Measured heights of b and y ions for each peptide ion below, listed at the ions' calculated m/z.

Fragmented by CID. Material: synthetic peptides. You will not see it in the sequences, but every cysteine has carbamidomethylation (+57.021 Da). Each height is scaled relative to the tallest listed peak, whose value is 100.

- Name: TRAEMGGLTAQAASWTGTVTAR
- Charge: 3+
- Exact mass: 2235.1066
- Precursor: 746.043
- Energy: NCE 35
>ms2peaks
246.156 : 5.6 y2
258.156 : 3.7 b2
295.142 : 3.7 b5^2
323.652 : 1.9 b6^2
329.193 : 3.7 b3
347.204 : 25.9 y3
352.163 : 1.9 b7^2
353.198 : 3.7 y7^2
408.705 : 3.7 b8^2
446.272 : 22.2 y4
458.236 : 7.4 b4
459.229 : 9.3 b9^2
489.754 : 9.3 y9^2
494.748 : 5.6 b10^2
525.272 : 5.6 y10^2
547.320 : 25.9 y5
558.777 : 13.0 b11^2
560.791 : 20.4 y11^2
589.276 : 7.4 b5
594.296 : 42.6 b12^2
604.341 : 100.0 y6
624.820 : 16.7 y12^2
629.814 : 64.8 b13^2
646.298 : 20.4 b6
660.339 : 20.4 y13^2
673.330 : 75.9 b14^2
703.319 : 37.0 b7
705.389 : 87.1 y7
710.863 : 55.6 y14^2
766.370 : 53.7 b15^2
767.405 : 18.5 y15^2
795.915 : 5.6 y16^2
816.403 : 88.9 b8
824.426 : 13.0 y17^2
845.404 : 35.2 b17^2
889.946 : 20.4 y18^2
891.468 : 38.9 y8
895.928 : 50.0 b18^2
917.451 : 16.7 b9
945.462 : 88.9 b19^2
954.468 : 9.3 y19^2
978.500 : 38.9 y9
988.488 : 40.7 b10
989.986 : 11.1 y20^2
995.986 : 40.7 b20^2
1031.505 : 37.0 b21^2
1049.537 : 27.8 y10
1068.037 : 5.6 y21^2
1116.547 : 7.4 b11
1120.575 : 9.3 y11
1187.584 : 5.6 b12
1248.633 : 9.3 y12
1258.621 : 7.4 b13
1319.670 : 1.9 y13
1345.653 : 5.6 b14
$$$$

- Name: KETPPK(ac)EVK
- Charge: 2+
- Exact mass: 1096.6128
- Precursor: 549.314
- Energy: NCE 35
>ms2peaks
228.626 : 3.0 b4^2
246.181 : 22.0 y2
258.145 : 12.0 b2
359.193 : 19.0 b3
370.221 : 9.0 y6^2
375.224 : 3.0 y3
420.745 : 2.0 y7^2
426.727 : 3.0 b7^2
456.245 : 1.0 b4
476.261 : 4.0 b8^2
642.382 : 17.0 y5
723.404 : 4.0 b6
739.435 : 100.0 y6
840.483 : 87.0 y7
852.446 : 36.0 b7
951.515 : 39.0 b8
969.525 : 76.0 y8
$$$$

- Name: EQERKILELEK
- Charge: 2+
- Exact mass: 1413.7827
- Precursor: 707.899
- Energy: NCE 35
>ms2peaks
258.108 : 8.0 b2
276.155 : 7.0 y2
387.151 : 3.0 b3
389.239 : 33.0 y3
449.261 : 3.0 b7^2
513.783 : 9.0 b8^2
514.827 : 1.0 y8^2
518.282 : 100.0 y4
570.325 : 4.0 b9^2
579.348 : 1.0 y9^2
631.366 : 3.0 y5
634.846 : 4.0 b10^2
643.377 : 14.0 y10^2
671.347 : 6.0 b5
784.431 : 1.0 b6
897.515 : 16.0 b7
1026.558 : 30.0 b8
1028.646 : 2.0 y8
1139.642 : 34.0 b9
1268.684 : 50.0 b10
1285.747 : 1.0 y10
$$$$

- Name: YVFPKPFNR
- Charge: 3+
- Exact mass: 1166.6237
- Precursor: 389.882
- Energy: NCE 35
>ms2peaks
263.139 : 13.0 b2
331.193 : 2.0 y5^2
379.719 : 6.0 y6^2
453.253 : 100.0 y7^2
502.787 : 4.0 y8^2
533.283 : 1.0 y4
$$$$

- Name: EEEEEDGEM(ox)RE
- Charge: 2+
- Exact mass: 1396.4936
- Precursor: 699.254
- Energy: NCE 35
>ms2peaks
259.092 : 28.0 b2
304.162 : 26.0 y2
376.648 : 1.0 y6^2
388.135 : 10.0 b3
441.169 : 3.0 y7^2
451.197 : 41.0 y3
505.690 : 8.0 y8^2
517.178 : 7.0 b4
570.211 : 15.0 y9^2
580.240 : 20.0 y4
625.728 : 43.0 b10^2
634.733 : 5.0 y10^2
637.261 : 90.0 y5
646.220 : 21.0 b5
752.288 : 100.0 y6
761.247 : 17.0 b6
818.269 : 4.0 b7
881.331 : 65.0 y7
947.311 : 5.0 b8
1010.373 : 21.0 y8
1094.347 : 8.0 b9
1139.416 : 22.0 y9
$$$$

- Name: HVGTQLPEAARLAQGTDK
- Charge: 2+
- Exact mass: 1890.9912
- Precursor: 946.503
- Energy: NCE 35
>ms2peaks
363.187 : 1.0 y3
395.204 : 3.0 b4
420.209 : 3.0 y4
515.786 : 1.0 y10^2
523.262 : 5.0 b5
548.267 : 3.0 y5
619.305 : 4.0 y6
628.833 : 4.0 y12^2
636.346 : 23.0 b6
637.354 : 3.0 b12^2
672.873 : 2.0 b13^2
685.375 : 3.0 y13^2
732.389 : 4.0 y7
733.399 : 3.0 b7
736.902 : 6.0 b14^2
749.405 : 2.0 y14^2
765.413 : 5.0 b15^2
799.928 : 3.0 y15^2
815.937 : 13.0 b16^2
828.439 : 41.0 y16^2
862.442 : 12.0 b8
873.450 : 100.0 b17^2
877.973 : 13.0 y17^2
888.490 : 14.0 y8
933.479 : 5.0 b9
959.527 : 4.0 y9
1004.516 : 6.0 b10
1030.564 : 9.0 y10
1159.607 : 2.0 y11
1160.617 : 2.0 b11
1256.659 : 66.0 y12
1273.701 : 5.0 b12
1344.738 : 9.0 b13
1369.743 : 14.0 y13
1472.797 : 5.0 b14
1497.802 : 4.0 y14
1529.818 : 1.0 b15
1598.850 : 3.0 y15
1630.866 : 1.0 b16
1655.871 : 19.0 y16
1745.893 : 1.0 b17
$$$$

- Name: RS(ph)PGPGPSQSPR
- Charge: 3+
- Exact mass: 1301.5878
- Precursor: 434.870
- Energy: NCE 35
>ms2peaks
175.119 : 1.0 y1
239.594 : 3.0 b4^2
244.135 : 2.0 y4^2
272.172 : 6.0 y2
287.651 : 3.0 y5^2
316.631 : 19.0 b6^2
324.107 : 11.0 b2
336.177 : 100.0 y6^2
359.204 : 42.0 y3
365.158 : 8.0 b7^2
408.674 : 23.0 b8^2
413.214 : 34.0 y8^2
421.160 : 1.0 b3
472.703 : 14.0 b9^2
478.181 : 35.0 b4
487.262 : 28.0 y4
490.251 : 9.0 y10^2
516.219 : 4.0 b10^2
564.745 : 1.0 b11^2
574.294 : 12.0 y5
575.234 : 4.0 b5
632.255 : 54.0 b6
671.347 : 26.0 y6
728.369 : 6.0 y7
729.308 : 2.0 b7
$$$$

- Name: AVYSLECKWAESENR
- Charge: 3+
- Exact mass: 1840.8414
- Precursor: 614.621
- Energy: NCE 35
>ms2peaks
289.162 : 7.0 y2
334.176 : 3.0 b3
353.162 : 5.0 y6^2
418.204 : 7.0 y3
421.208 : 3.0 b4
446.201 : 2.0 y7^2
476.234 : 3.0 b8^2
505.237 : 25.0 y4
510.249 : 4.0 y8^2
534.292 : 5.0 b5
569.273 : 25.0 b9^2
590.264 : 19.0 y9^2
604.792 : 46.0 b10^2
634.279 : 36.0 y5
654.786 : 33.0 y10^2
663.335 : 5.0 b6
669.313 : 23.0 b11^2
705.316 : 19.0 y6
711.328 : 14.0 y11^2
712.829 : 9.0 b12^2
754.844 : 28.0 y12^2
777.351 : 3.0 b13^2
823.365 : 2.0 b7
834.372 : 2.0 b14^2
836.375 : 100.0 y13^2
891.396 : 3.0 y7
951.460 : 6.0 b8
1137.540 : 4.0 b9
1208.577 : 3.0 b10
$$$$

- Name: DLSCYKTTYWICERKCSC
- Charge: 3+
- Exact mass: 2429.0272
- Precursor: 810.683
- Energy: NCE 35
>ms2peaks
266.081 : 3.9 y2
316.150 : 2.0 b3
355.657 : 7.8 y5^2
426.111 : 5.9 y3
500.194 : 7.8 y7^2
554.206 : 3.9 y4
556.736 : 5.9 y8^2
639.244 : 5.9 b5
649.776 : 17.6 y9^2
659.792 : 5.9 b10^2
710.307 : 13.7 y5
716.334 : 5.9 b11^2
731.307 : 9.8 y10^2
767.339 : 21.6 b6
781.831 : 19.6 y11^2
796.350 : 5.9 b12^2
832.355 : 64.7 y12^2
839.350 : 11.8 y6
868.387 : 5.9 b7
896.402 : 72.5 y13^2
938.921 : 9.8 b14^2
969.435 : 15.7 b8
977.934 : 84.3 y14^2
999.380 : 49.0 y7
1002.969 : 27.5 b15^2
1057.949 : 52.9 y15^2
1082.984 : 3.9 b16^2
1101.465 : 100.0 y16^2
1112.465 : 21.6 y8
1126.500 : 9.8 b17^2
1132.498 : 11.8 b9
1298.544 : 7.8 y9
1318.577 : 5.9 b10
1431.661 : 2.0 b11
$$$$

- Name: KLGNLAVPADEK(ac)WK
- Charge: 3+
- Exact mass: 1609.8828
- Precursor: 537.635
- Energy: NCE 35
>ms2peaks
299.208 : 5.0 b3
348.724 : 15.0 b7^2
397.250 : 2.0 b8^2
432.769 : 2.0 b9^2
458.232 : 100.0 y7^2
490.282 : 1.0 b10^2
507.766 : 5.0 y8^2
526.335 : 2.0 b5
597.372 : 15.0 b6
639.856 : 1.0 b12^2
696.440 : 48.0 b7
732.896 : 2.0 b13^2
747.367 : 3.0 y5
818.404 : 1.0 y6
915.457 : 29.0 y7
$$$$